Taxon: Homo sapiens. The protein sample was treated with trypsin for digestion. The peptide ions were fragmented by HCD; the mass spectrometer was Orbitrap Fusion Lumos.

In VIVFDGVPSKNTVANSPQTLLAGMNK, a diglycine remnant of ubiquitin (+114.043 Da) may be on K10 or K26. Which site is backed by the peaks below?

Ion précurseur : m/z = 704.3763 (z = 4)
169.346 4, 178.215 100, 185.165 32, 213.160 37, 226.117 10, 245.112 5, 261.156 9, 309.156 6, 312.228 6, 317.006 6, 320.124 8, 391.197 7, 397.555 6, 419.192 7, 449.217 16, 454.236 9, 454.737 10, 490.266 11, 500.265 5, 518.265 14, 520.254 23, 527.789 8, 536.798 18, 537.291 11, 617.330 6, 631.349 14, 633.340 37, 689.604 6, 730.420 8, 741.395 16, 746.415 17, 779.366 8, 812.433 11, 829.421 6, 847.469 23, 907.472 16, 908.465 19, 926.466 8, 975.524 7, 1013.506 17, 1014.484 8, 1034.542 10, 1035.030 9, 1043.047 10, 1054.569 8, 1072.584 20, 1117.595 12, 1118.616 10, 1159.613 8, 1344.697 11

It is on K10, making the peptide VIVFDGVPSK[+114.0429]NTVANSPQTLLAGMNK. Putting the modification on K10 matches y5 at 520.254, y6 at 633.340 and y8 at 847.469; putting it on K26 does not.

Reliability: confident
Annotated peaks:
a2: 185.165
b2: 213.160
internal-PQ: 226.117
y2: 261.156
b3: 312.228
internal-FDG: 320.124
internal-VFDG: 419.192
y4: 449.217
y5: 520.254
y10-H2O++: 527.789
y10++: 536.798
b6: 631.349
y6: 633.340
b7: 730.420
y7: 746.415
y8: 847.469
y9: 975.524
y19-NH3++: 1034.542
b19++: 1035.030
y19++: 1043.047
y10-H2O: 1054.569
y10: 1072.584
y11: 1159.613
y13: 1344.697